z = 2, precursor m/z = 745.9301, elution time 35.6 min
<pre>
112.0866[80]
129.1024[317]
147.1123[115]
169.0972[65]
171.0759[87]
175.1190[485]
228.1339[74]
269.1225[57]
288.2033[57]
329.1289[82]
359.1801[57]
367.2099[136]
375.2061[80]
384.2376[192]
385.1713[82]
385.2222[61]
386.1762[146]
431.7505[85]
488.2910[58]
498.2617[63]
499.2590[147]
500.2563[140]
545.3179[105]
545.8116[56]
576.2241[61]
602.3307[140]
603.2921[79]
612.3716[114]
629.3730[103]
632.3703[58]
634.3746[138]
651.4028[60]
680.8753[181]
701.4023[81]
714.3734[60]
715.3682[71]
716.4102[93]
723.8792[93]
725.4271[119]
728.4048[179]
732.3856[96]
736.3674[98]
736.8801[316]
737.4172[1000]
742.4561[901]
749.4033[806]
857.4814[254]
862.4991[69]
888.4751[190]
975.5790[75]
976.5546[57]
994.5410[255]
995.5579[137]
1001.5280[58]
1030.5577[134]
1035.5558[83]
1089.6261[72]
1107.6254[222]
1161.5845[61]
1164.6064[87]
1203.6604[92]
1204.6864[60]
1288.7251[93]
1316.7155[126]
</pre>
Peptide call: INRLHDILNNLR (prob. 99%)
Formula: C64H111N23O18; Monoisotopic mass: 1489.8477 Da; Measured neutral mass: 1489.846 Da
Fragment matches:
112.0866 → Imm-R-NH3
175.1190 → y1
228.1339 → b2
288.2033 → y2
367.2099 → b3-NH3
375.2061 → b6²⁺
384.2376 → b3
385.2222 → y3-NH3
431.7505 → b7²⁺
488.2910 → b8²⁺
499.2590 → y4-NH3
545.3179 → b9²⁺
545.8116 → y9-NH3²⁺
602.3307 → b10²⁺
629.3730 → y5
632.3703 → y10²⁺
634.3746 → b5
680.8753 → y11-NH3²⁺
725.4271 → y6-NH3
732.3856 → b6-NH3
737.4172 → prec-NH3²⁺
742.4561 → y6
749.4033 → b6
857.4814 → y7
862.4991 → b7
975.5790 → b8
994.5410 → y8
1089.6261 → b9
1107.6254 → y9
1203.6604 → b10

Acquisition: The sample: run type: standard. Precursors were fragmented using HCD. These are synthetic peptides, not a digest.